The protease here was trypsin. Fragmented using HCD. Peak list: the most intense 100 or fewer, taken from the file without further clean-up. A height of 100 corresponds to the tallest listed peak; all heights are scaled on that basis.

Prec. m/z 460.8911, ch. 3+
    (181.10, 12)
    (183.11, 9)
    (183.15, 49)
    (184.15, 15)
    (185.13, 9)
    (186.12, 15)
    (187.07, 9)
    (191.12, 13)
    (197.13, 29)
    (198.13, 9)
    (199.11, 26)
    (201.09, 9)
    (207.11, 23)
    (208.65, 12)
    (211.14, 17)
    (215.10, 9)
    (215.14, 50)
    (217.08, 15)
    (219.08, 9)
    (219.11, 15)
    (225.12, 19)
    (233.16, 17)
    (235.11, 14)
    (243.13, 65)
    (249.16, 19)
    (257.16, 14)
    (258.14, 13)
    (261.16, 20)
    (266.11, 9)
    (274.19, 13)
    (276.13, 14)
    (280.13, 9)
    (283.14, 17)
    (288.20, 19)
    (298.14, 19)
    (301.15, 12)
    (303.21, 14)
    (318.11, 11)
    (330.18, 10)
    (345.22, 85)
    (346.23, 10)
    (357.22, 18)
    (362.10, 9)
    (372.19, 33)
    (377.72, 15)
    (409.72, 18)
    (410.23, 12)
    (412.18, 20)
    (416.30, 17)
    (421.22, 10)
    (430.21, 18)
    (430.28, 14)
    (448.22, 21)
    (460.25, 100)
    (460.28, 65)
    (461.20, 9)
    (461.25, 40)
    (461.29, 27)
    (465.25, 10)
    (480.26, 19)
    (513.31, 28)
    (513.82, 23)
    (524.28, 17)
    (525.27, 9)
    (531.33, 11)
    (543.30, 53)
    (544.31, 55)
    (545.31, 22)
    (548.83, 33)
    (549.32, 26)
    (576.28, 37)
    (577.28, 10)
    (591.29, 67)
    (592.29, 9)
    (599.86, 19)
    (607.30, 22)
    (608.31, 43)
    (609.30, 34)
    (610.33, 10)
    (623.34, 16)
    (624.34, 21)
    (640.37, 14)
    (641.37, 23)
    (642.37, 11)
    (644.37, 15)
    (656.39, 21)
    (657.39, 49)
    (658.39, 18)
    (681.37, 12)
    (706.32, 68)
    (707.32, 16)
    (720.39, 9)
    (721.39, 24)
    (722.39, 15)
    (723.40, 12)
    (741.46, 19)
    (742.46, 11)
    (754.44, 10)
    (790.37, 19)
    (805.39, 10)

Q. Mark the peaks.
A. y2 +VR 274.19; y3 +A 345.22; y5 +MD 591.29; y6 +D 706.32; y7 +V 805.39; b3 +DGK 301.15; b4 +F 448.22; b5 +Q 576.28; b7 +VD 790.37; y2-NH3 257.16; b3-H2O 283.14; b4-H2O 430.21; b5-NH3^2 280.13; internal MDA 318.11; internal DMD 362.10; internal GKFQ 461.25; y3 isotope 346.23; b5 isotope 577.28; y5 isotope 592.29; y6 isotope 707.32

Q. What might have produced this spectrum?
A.
  DGKFQVDMDAVR (firm, 99%)

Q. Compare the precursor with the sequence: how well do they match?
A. The m/z calculates to 460.8907, so the error is +0.8 ppm.

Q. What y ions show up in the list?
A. y2, y3, y5, y6 and y7.

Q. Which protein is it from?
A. Uncharacterized protein (CT0272, Q8KFQ0), residues 87 to 98.

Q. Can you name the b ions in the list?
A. b3, b4, b5 and b7.